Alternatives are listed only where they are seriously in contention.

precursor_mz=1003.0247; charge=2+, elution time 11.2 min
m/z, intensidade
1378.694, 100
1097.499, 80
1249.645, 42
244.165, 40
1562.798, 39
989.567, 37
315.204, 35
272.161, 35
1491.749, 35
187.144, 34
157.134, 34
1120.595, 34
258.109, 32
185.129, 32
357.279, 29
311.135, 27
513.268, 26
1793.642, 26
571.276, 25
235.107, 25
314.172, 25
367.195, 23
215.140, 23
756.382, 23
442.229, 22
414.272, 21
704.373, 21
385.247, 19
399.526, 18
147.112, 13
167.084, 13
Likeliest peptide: ALEQALEEMAEIYVVAPK with an M+1 precursor
Reliability: high
Mods: none
Molecular formula: C90H146N20O29S
Theoretical neutral mass: 2003.0285 Da
Intensity explained: 54%
Cleavages seen: 12 of 17
Order taken from the database: A1-L2, A10-V14
Peak annotations: 1378.694 y12; 1249.645 y11; 244.165 y2; 1562.798 y14; 989.567 y9; 315.204 y3; 157.134 a2; 1120.595 y10; 258.109 internal-EQ; 185.129 b2; 513.268 b5; 314.172 b3; 442.229 b4; 414.272 y4; 147.112 y1

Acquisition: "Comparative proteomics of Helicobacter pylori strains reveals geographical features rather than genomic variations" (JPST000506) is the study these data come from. Recorded for this sample: organism: Helicobacter pylori. Proteins were digested with trypsin.